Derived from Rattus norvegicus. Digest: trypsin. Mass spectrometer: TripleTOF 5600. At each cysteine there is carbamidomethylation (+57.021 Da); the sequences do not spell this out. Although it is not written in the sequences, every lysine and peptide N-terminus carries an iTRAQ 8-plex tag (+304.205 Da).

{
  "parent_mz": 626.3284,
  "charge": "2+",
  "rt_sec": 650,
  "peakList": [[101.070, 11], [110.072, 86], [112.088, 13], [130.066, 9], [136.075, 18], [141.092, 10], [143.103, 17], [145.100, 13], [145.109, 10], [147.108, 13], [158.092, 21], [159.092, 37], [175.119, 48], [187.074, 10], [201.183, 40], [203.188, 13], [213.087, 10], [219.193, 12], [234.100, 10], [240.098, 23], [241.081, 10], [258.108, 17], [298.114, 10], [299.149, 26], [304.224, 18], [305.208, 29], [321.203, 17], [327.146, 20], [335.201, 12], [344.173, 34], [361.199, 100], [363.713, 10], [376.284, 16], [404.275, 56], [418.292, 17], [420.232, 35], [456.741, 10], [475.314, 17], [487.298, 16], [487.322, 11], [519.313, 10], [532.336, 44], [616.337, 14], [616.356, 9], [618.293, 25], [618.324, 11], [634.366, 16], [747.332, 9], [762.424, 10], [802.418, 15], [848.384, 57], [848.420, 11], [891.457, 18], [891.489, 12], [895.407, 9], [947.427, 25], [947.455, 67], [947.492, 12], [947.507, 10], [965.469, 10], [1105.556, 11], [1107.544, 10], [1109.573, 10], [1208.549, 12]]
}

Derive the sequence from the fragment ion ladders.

Precursor at m/z 626.3284 and 2+, hence neutral mass 1250.642 Da.

y ions in order from the C-terminus, measured from water plus a proton (19.018):
y1 175.119: +156.101 = R
y2 361.199: +186.080 = W
y4 618.293: +257.094 = a gap, perhaps C(+57.02) + P, or E + Q
y5 747.332: +129.039 = E
y6 848.384: +101.052 = T
The whole peptide (MH+) lies 403.27 above the last y ion, matching V with the terminal +304.21

b series, read from the N-terminus, starting from a proton (1.007):
b1 404.275: +403.268 = V with the terminal +304.21
b3 634.366: +230.091 = a gap, perhaps E + T, or M + V
b4 762.424: +128.058 = Q
b5 891.457: +129.033 = E
From the last b ion to the whole peptide (MH+ - H2O): 342.18 = a gap, perhaps R + W

Assigned peptide VTEQEWR, theoretical mass 1250.656 Da.

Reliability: 99%
Matched peaks: {"101.070": "immonium Q", "158.092": "y1-NH3", "159.092": "immonium W", "175.119": "y1", "305.208": "tag ion", "344.173": "y2-NH3", "361.199": "y2", "376.284": "a1", "404.275": "b1", "487.322": "b2-H2O", "616.356": "b3-H2O", "618.293": "y4", "634.366": "b3", "747.332": "y5", "762.424": "b4", "848.384": "y6", "891.457": "b5"}